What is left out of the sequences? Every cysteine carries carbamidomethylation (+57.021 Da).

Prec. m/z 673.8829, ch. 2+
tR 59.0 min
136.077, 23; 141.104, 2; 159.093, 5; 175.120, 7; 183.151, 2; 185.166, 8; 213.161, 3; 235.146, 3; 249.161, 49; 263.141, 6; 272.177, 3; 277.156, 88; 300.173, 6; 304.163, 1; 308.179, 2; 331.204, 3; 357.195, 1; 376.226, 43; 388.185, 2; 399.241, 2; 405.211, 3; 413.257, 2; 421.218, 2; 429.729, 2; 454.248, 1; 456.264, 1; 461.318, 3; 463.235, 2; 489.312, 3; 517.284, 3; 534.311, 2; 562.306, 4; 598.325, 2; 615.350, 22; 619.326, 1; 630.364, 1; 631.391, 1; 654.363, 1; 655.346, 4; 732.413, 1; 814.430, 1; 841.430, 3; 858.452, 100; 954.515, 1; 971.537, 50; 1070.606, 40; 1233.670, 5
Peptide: IYVIWGPITER, probability 99%
Elemental formula: C65H99N15O16
Monoisotopic mass: 1345.7394 Da
Bond coverage: 8 of 10
Source protein: Ubiquitin carboxyl-terminal hydrolase 30 (USP30, Q70CQ3)
Location: 49-59
Precursor neutral mass: 1345.751 Da
Order not fixed by the main ion series: W5-G6, P7-I8
What each peak is:
136.077 immonium Y
159.093 immonium W
175.120 y1
185.166 int VI-CO
213.161 int VI
235.146 int YV-CO
249.161 a2
263.141 int YV
272.177 int IW-CO
277.156 b2
300.173 int IW
304.163 y2
308.179 y5++
357.195 int IWG
376.226 b3
388.185 y3-NH3
399.241 int VIW
405.211 y3
421.218 y7-NH3++
429.729 y7++
454.248 int IWGP
456.264 int VIWG
461.318 a4
489.312 b4
562.306 int YVIW
598.325 y5-NH3
615.350 y5
654.363 y6-H2O
655.346 y6-NH3
732.413 b6
841.430 y7-NH3
858.452 y7
954.515 y8-NH3
971.537 y8
1070.606 y9
1233.670 y10

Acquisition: The origin of the sample is Homo sapiens. Precursor fragmentation: HCD.